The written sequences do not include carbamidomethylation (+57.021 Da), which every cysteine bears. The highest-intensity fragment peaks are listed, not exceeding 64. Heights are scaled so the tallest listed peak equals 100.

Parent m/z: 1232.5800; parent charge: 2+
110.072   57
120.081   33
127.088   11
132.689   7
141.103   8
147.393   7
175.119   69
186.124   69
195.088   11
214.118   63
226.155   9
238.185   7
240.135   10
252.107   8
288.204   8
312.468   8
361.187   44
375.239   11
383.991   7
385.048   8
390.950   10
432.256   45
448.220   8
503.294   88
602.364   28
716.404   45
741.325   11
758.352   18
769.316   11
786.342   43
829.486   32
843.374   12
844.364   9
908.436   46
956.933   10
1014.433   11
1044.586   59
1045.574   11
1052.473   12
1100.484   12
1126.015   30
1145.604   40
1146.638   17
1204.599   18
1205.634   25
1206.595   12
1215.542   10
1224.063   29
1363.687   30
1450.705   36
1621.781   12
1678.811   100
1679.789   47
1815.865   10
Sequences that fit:
  NVFSSNHGGNSMSTGSALNVAGSIR (0.99)
Mods: none | Backbone bonds with an ion: 17 of 24 | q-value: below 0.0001 | Species: Neurospora crassa | Measured neutral mass: 2463.145 Da | Residues whose order the peaks leave open: N1-V2, S5-N6, G9-N10, M12-T14, G15-A17
What each peak is: {"110.072": "imm(H)", "120.081": "imm(F)", "175.119": "y1", "186.124": "a2", "195.088": "internal HG", "214.118": "b2", "252.107": "internal NH", "288.204": "y2", "361.187": "b3", "375.239": "y3", "432.256": "y4", "448.220": "b4", "503.294": "y5", "602.364": "y6", "716.404": "y7", "758.352": "a7", "769.316": "b7-NH3", "786.342": "b7", "829.486": "y8", "843.374": "b8", "908.436": "y19 2+", "956.933": "y20-NH3 2+", "1014.433": "b10", "1044.586": "y11", "1126.015": "y23 2+", "1224.063": "p-NH3 2+", "1363.687": "y14", "1450.705": "y15", "1621.781": "y17", "1678.811": "y18", "1815.865": "y19"}

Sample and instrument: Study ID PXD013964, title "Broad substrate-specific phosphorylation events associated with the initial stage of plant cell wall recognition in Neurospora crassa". The biological material was derived from Neurospora crassa. Sample conditions: strain: FGSC 2489; genotype: wild type; medium: Vogel's salts, pre-grown on 2% sucrose; treatment: D-galacturonic acid + L-rhamnose; dose: 1 mM each; time: 2 minute. Digestion was done with trypsin. Analysis was carried out on Q Exactive.